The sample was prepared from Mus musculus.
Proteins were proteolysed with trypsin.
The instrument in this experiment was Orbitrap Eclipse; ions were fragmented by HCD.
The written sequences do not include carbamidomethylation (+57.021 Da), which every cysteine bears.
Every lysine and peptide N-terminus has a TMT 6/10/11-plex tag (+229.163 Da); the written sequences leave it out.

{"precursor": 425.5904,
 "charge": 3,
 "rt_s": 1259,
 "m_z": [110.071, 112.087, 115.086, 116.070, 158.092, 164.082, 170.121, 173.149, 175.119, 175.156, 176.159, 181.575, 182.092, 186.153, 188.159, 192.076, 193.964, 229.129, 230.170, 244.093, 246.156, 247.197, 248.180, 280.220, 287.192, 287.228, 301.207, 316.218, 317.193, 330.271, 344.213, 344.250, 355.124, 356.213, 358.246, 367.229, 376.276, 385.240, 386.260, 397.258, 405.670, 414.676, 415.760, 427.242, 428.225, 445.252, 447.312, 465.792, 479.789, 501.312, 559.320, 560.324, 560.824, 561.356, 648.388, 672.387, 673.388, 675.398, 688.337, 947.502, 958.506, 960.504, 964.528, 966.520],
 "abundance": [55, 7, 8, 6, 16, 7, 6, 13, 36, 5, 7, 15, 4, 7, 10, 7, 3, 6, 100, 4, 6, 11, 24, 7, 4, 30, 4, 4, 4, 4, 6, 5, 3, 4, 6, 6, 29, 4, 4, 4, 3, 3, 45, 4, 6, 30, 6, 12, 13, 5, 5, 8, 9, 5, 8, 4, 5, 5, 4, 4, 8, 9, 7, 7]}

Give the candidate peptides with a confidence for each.
KQDQAAR - almost certain

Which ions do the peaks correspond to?
- y1, 175.12
- y2, 246.16
- y3, 317.19
- y4, 445.25
- y6, 688.34
- b2++, 358.25
- b3++, 415.76
- b4++, 479.79
- y1-NH3, 158.09
- y2-NH3, 229.13
- y4-H2O, 427.24
- y4-NH3, 428.23
- Imm-R-NH3, 112.09
- cleaved tag, 230.17